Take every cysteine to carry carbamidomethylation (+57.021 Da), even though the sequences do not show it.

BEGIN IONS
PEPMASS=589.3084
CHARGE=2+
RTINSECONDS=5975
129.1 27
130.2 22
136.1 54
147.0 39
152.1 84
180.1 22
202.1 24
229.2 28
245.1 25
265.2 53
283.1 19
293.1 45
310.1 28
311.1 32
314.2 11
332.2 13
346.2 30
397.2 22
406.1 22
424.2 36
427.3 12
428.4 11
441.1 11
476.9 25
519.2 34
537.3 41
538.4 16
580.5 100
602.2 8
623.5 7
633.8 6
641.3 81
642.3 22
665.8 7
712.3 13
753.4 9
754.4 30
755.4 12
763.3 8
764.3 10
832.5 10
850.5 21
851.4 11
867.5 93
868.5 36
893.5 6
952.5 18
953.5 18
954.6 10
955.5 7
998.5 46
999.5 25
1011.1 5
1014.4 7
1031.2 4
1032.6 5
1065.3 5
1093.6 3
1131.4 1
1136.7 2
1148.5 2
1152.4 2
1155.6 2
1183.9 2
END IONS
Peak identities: y(1)-H2O = 129.1, imm. Y = 136.1, y(1) = 147.0, a(1) = 152.1, b(1) = 180.1, a(2) = 283.1, b(2)-H2O = 293.1, y(2) = 310.1, b(2) = 311.1, y(3) = 397.2, b(3)-H2O = 406.1, b(3) = 424.2, b(4)-H2O = 519.2, b(4) = 537.3, b(4) iso1 = 538.4, prec-H2O²⁺ = 580.5, y(5) = 641.3, y(5) iso1 = 642.3, a(6) = 753.4, y(6) = 754.4, y(6) iso1 = 755.4, b(6)-H2O = 763.3, y(7)-NH3 or b(7)-H2O = 850.5, y(7) = 867.5, y(8) = 998.5, y(8) iso1 = 999.5, b(8)-NH3 = 1014.4
What it could be:
1. (ac)-HMLLPFSYK, fairly confident
Mods: acetylation on the N-terminus
Chemical formula: C57H84N12O13S
Precursor error: +1.8 ppm
Bond coverage: 7 of 8
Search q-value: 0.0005
Protein: Apolipoprotein Bb, tandem duplicate 1 isoform X1 (apobb.1, A0A8M2B7H0)
Residues: 245-253
Taxon: Danio rerio
Neutral mass: 1176.602 Da

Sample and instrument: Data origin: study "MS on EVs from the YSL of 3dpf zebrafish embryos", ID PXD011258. Taxon: Danio rerio. Sample conditions: material: extracellular vesicles. The proteins underwent trypsin digestion. The spectra come from LTQ Orbitrap, and fragmentation was by HCD. The fragment scans are low resolution (about ±0.5 m/z).